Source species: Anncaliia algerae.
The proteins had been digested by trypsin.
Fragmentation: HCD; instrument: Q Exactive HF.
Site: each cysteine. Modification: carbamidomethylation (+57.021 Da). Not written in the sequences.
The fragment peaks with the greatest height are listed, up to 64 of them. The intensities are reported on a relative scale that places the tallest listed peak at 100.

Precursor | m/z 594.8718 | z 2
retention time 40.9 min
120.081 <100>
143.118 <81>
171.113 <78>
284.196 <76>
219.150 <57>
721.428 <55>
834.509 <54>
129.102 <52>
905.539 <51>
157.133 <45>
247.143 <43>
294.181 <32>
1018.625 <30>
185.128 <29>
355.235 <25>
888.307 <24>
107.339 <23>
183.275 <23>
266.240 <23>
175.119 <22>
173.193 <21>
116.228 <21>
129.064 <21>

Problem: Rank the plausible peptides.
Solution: AVIAILSNLFK (confidence 0.99)

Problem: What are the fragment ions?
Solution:
mz,ion
120.081,imm F
129.102,y1-H2O
143.118,a2
157.133,IA-CO internal
171.113,b2
185.128,IA internal
284.196,b3
294.181,y2
355.235,b4
721.428,y6
834.509,y7
905.539,y8
1018.625,y9

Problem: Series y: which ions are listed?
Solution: y2, y6, y7, y8 and y9.

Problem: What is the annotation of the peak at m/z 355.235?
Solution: That peak, m/z 355.235, is b4: the first 4 residues (AVIA), charge 1+.